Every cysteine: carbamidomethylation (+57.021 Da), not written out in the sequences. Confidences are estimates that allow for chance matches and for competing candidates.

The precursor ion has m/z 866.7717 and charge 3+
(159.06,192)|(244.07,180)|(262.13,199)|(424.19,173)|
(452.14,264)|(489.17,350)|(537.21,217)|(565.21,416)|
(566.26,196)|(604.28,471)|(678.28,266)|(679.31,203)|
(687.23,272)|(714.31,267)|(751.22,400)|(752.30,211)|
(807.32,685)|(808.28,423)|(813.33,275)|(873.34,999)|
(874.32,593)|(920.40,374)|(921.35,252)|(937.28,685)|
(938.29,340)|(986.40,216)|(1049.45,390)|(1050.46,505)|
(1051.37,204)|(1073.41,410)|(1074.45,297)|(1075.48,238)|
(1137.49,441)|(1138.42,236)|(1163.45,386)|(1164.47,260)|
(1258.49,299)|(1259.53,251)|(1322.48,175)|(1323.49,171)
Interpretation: VTNHLLEIENLGQSIWM(+15.99)DNLSR
Match confidence: 0.99
Not ruled out: n/a
PTMs: oxidation on M17
Chemical formula: C112H180N32O37S
Error: +1.0 ppm
Intensity explained: 72%
Bonds covered: 15 of 21
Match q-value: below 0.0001
Protein: Transaldolase (tal, Q118F4)
Protein's organism: Trichodesmium erythraeum
Observed mass: 2597.293 Da
Matched peaks:
(159.06,192) <imm W>|(244.07,180) <y2-H2O+>|(262.13,199) <y2+>|(424.19,173) <a4+>|
(452.14,264) <b4+>|(489.17,350) <y4+>|(537.21,217) <a5+>|(565.21,416) <b5+>|
(566.26,196) <b5+ isotope>|(604.28,471) <y5+>|(678.28,266) <b6+>|(679.31,203) <unknown>|
(687.23,272) <unknown>|(714.31,267) <unknown>|(751.22,400) <y6+>|(752.30,211) <y6+ isotope>|
(807.32,685) <b7+>|(808.28,423) <b7+ isotope>|(813.33,275) <unknown>|(873.34,999) <unknown>|
(874.32,593) <unknown>|(920.40,374) <b8+>|(921.35,252) <b8+ isotope>|(937.28,685) <y7+>|
(938.29,340) <y7+ isotope>|(986.40,216) <unknown>|(1049.45,390) <b9+>|(1050.46,505) <y8+>|
(1051.37,204) <y8+ isotope>|(1073.41,410) <unknown>|(1074.45,297) <unknown>|(1075.48,238) <unknown>|
(1137.49,441) <y9+>|(1138.42,236) <y9+ isotope>|(1163.45,386) <b10+>|(1164.47,260) <b10+ isotope>|
(1258.49,299) <b11-H2O+>|(1259.53,251) <b11-H2O+ isotope>|(1322.48,175) <y11+>|(1323.49,171) <y11+ isotope>

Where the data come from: The sample derives from Trichodesmium erythraeum IMS101. The sample: strain: IMS101. enzyme=trypsin. Instrument for these spectra: Orbitrap Fusion. The fragment scans are low resolution (about ±0.5 m/z).